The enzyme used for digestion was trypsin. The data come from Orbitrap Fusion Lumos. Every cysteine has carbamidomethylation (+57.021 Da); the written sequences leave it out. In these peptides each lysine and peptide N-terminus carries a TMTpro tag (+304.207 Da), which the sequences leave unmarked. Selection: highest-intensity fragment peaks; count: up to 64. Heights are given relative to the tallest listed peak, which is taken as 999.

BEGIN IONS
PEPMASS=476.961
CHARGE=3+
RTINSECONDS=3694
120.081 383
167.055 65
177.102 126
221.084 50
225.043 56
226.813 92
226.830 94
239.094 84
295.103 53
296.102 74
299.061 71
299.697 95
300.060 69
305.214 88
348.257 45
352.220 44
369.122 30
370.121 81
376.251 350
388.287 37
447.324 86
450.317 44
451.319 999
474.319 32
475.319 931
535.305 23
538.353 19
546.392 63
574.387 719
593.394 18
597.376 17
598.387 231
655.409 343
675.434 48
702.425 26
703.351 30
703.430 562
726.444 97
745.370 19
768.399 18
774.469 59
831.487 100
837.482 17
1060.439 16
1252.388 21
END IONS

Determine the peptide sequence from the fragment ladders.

A neutral mass of 1427.861 Da follows from the precursor at m/z 476.961 with charge 3+.

y series | from C-terminus | start H2O + H+ (19.018):
y1 451.319: +432.301 = K(+304.21)
y2 598.387: +147.068 = F
y3 655.409: +57.022 = G
y4 726.444: +71.035 = A
Remaining mass between the last y ion and MH+: 702.42 = a gap, left open

b ladder as read from the N-terminus, with a proton (1.007) as the base:
b1 376.251: +375.244 = A with the terminal +304.21
b2 475.319: +99.068 = V
b3 574.387: +99.068 = V
b4 703.430: +129.043 = E
b5 774.469: +71.039 = A
b6 831.487: +57.018 = G
Last b ion to MH+ minus water: 579.37 = a mass that would fit F + K(+304.21)

AVVEAGFK is the matched peptide, and its calculated mass is 1427.863 Da.

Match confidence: 0.99
Fragment annotation: 451.319 y1, 475.319 b2, 574.387 b3, 703.430 b4, 120.081 imm F, 376.251 b1, 655.409 y3, 598.387 y2, 831.487 b6, 726.444 y4, 299.697 y2^2, 305.214 tag ion, 447.324 a2, 546.392 a3, 774.469 b5, 675.434 a4, 348.257 a1, 837.482 y5-18